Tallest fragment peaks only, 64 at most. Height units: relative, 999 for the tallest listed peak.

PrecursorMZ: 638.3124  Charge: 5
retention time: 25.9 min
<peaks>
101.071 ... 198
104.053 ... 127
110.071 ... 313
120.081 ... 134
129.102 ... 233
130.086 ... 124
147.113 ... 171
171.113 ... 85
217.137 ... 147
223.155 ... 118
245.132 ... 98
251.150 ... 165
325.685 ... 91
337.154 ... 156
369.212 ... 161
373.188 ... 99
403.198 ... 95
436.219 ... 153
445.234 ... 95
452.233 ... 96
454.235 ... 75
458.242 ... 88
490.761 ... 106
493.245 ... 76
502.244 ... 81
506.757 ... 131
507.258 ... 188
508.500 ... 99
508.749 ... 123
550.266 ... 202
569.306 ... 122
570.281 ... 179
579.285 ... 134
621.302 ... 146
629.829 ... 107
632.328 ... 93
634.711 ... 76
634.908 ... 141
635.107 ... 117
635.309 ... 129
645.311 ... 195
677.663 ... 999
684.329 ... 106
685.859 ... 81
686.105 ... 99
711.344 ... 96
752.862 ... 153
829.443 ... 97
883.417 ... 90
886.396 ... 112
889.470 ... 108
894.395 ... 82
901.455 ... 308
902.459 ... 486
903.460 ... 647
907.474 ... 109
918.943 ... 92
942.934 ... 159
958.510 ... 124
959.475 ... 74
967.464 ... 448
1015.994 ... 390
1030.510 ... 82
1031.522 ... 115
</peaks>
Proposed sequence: HLGKVDTSSMTPPANFHDDYANRPEFLK (prob. 90%)
Mods: none
Formula: C141H211N39O44S
Precursor mass error: +2.0 ppm
Share of listed intensity explained: 49%
Bond coverage: 11 of 27
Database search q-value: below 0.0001
Source protein: Sulfatase (Amuc_1074, B2UR15)
Observed mass: 3186.526 Da
Residues the ladder does not order: H1-L2, G3-D6, T7-M10, N15-F16, Y20-L27
Labelled peaks: y17^3 = 677.663, y16^2 = 967.464, y17^2 = 1015.994, imm(H) = 110.071, y1-H2O = 129.102, y16^3 = 645.311, b11-H2O^2 = 570.281, y1 = 147.113, b2 = 251.150, y12^2 = 752.862, precursor-NH3^5 = 634.908, imm(F) = 120.081, b11^2 = 579.285, precursor-NH3^5 2nd isotope = 635.309, imm(M) = 104.053, y1-NH3 = 130.086, y9^2 = 569.306, a2 = 223.155, precursor-NH3^5 isotope = 635.107, y11^2 = 684.329, y18^3 = 711.344, y15^2 = 918.943, b6^2 = 325.685, y14^2 = 883.417, int(LG) = 171.113, y12^3 = 502.244, precursor-H2O^5 = 634.711, b9-H2O^2 = 454.235

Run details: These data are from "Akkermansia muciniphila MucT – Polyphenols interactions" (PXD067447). The sample material stems from Akkermansia muciniphila ATCC BAA-835. Sample details: strain: MucT (ATCC BAA-835); material: cells; medium: basal medium; treatment: vehicle control; time: 12 h. Digestion was done with trypsin. MS/MS on Orbitrap Exploris 480, fragmentation by HCD.